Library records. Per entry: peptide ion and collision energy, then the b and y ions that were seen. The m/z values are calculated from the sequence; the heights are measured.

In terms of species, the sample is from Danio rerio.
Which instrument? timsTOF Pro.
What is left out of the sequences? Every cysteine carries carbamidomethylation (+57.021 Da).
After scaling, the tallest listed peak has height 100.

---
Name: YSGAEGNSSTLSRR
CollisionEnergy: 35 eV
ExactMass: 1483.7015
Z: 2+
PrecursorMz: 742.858
Mz: [331.220, 379.161, 418.252, 508.204, 531.336, 565.225, 632.384, 679.268, 719.416, 977.512, 1177.592]
y: [73, 31, 13, 13, 42, 31, 46, 57, 63, 100, 61]
annotation: ["y2", "b4", "y3", "b5", "y4", "b6", "y5", "b7", "y6", "y9", "y11"]

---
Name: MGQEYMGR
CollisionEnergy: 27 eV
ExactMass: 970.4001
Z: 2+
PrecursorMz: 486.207
Mz: [232.140, 317.128, 363.181, 446.170, 526.244, 609.234, 655.287, 783.345, 840.367]
y: [28, 15, 24, 10, 55, 10, 37, 12, 100]
annotation: ["y2", "b3", "y3", "b4", "y4", "b5", "y5", "y6", "y7"]

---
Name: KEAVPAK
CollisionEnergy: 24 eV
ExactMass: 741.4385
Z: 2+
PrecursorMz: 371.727
Mz: [218.150, 258.145, 315.203, 329.182, 414.271, 428.250, 485.308, 525.303, 596.340, 614.351]
y: [77, 40, 100, 54, 30, 56, 31, 25, 46, 45]
annotation: ["y2", "b2", "y3", "b3", "y4", "b4", "y5", "b5", "b6", "y6"]

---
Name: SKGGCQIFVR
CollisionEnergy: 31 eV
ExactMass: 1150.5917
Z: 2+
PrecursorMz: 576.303
Mz: [273.156, 274.187, 330.177, 421.256, 490.208, 534.340, 618.266, 662.398, 731.350, 822.429, 878.419, 879.451, 936.472, 977.487]
y: [11, 56, 44, 80, 44, 90, 100, 43, 30, 42, 51, 27, 91, 20]
annotation: ["b3", "y2", "b4", "y3", "b5", "y4", "b6", "y5", "b7", "y6", "b8", "y7", "y8", "b9"]

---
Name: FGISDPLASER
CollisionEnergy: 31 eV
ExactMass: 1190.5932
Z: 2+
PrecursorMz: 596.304
Mz: [205.097, 304.162, 318.181, 391.194, 405.213, 462.231, 520.240, 575.315, 617.293, 672.367, 787.394, 874.427, 987.511, 1017.489, 1044.532]
y: [53, 23, 17, 100, 45, 42, 79, 36, 70, 77, 92, 19, 81, 17, 57]
annotation: ["b2", "y2", "b3", "y3", "b4", "y4", "b5", "y5", "b6", "y6", "y7", "y8", "y9", "b10", "y10"]

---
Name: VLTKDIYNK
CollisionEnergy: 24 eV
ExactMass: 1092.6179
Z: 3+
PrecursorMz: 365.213
Mz: [261.156, 279.168, 390.716, 424.219, 441.240, 497.782, 537.303, 557.329, 652.330, 670.413, 780.425, 881.473]
y: [68, 29, 60, 92, 73, 36, 100, 23, 50, 42, 82, 12]
annotation: ["y2", "b5^2+", "y6^2+", "y3", "y7^2+", "y8^2+", "y4", "b5", "y5", "b6", "y6", "y7"]

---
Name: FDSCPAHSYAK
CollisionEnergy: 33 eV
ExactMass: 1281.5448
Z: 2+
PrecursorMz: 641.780
Mz: [263.103, 350.135, 381.213, 468.245, 510.165, 605.304, 676.341, 773.394, 815.314, 933.425, 1020.457, 1135.484, 1136.447]
y: [9, 40, 37, 51, 27, 23, 47, 100, 16, 24, 19, 27, 37]
annotation: ["b2", "b3", "y3", "y4", "b4", "y5", "y6", "y7", "b7", "y8", "y9", "y10", "b10"]

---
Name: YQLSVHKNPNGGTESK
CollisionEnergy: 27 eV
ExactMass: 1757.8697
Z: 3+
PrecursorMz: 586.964
Mz: [292.129, 405.213, 521.257, 578.278, 591.314, 634.323, 692.321, 734.381, 763.373, 789.374, 903.417, 970.510]
y: [37, 37, 79, 13, 100, 16, 55, 36, 54, 34, 30, 15]
annotation: ["b2", "b3", "y5", "y6", "b5", "y12^2+", "y7", "y14^2+", "b14^2+", "y8", "y9", "b8"]

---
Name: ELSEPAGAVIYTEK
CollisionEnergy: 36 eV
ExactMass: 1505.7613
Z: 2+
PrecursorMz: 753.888
Mz: [243.134, 276.155, 330.166, 377.203, 459.209, 540.266, 556.261, 627.298, 653.350, 752.419, 755.357, 823.456, 854.425, 880.477, 951.515, 1048.567, 1177.610, 1264.642]
y: [20, 32, 25, 20, 100, 22, 30, 13, 41, 23, 22, 20, 19, 27, 45, 48, 7, 24]
annotation: ["b2", "y2", "b3", "y3", "b4", "y4", "b5", "b6", "y5", "y6", "b8", "y7", "b9", "y8", "y9", "y10", "y11", "y12"]

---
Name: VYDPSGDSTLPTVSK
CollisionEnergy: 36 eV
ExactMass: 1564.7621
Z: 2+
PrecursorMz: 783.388
Mz: [378.166, 531.314, 562.251, 619.272, 832.477, 1004.526, 1035.463, 1188.611, 1303.638]
y: [100, 86, 84, 41, 86, 49, 45, 92, 94]
annotation: ["b3", "y5", "b5", "b6", "y8", "y10", "b10", "y12", "y13"]

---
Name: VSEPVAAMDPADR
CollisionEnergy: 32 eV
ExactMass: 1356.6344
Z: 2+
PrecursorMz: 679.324
Mz: [290.146, 316.150, 361.183, 413.203, 458.236, 512.271, 573.263, 583.309, 654.346, 704.303, 775.340, 785.386, 846.377, 900.413, 945.446, 1042.499, 1258.573]
y: [21, 27, 30, 54, 100, 29, 36, 49, 39, 67, 36, 5, 66, 23, 14, 33, 13]
annotation: ["y2", "b3", "y3", "b4", "y4", "b5", "y5", "b6", "b7", "y6", "y7", "b8", "y8", "b9", "y9", "y10", "y12"]

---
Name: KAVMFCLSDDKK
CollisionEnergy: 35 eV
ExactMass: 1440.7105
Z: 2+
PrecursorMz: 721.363
Mz: [275.208, 299.208, 390.235, 430.248, 505.262, 577.317, 592.294, 705.378, 737.347, 850.431, 865.408, 937.463, 1012.477, 1052.490, 1143.517, 1167.517, 1295.612, 1313.623]
y: [54, 38, 45, 100, 10, 34, 45, 34, 24, 11, 52, 40, 53, 11, 21, 23, 27, 12]
annotation: ["y2", "b3", "y3", "b4", "y4", "b5", "y5", "y6", "b6", "b7", "y7", "b8", "y8", "b9", "y9", "b10", "b11", "y11"]

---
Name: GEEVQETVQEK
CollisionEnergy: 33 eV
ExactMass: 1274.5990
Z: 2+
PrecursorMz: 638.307
Mz: [276.155, 316.114, 404.214, 415.182, 503.282, 604.330, 733.373, 773.331, 861.431, 960.500, 1089.542]
y: [100, 54, 24, 18, 92, 70, 28, 90, 98, 50, 40]
annotation: ["y2", "b3", "y3", "b4", "y4", "y5", "y6", "b7", "y7", "y8", "y9"]

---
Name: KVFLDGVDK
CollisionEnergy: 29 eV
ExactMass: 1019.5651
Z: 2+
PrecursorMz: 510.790
Mz: [228.171, 262.140, 361.208, 375.239, 418.230, 488.323, 533.257, 603.350, 646.341, 660.372, 759.440, 793.409, 874.467, 892.477]
y: [60, 93, 62, 60, 75, 93, 78, 15, 100, 15, 80, 93, 18, 73]
annotation: ["b2", "y2", "y3", "b3", "y4", "b4", "y5", "b5", "y6", "b6", "b7", "y7", "b8", "y8"]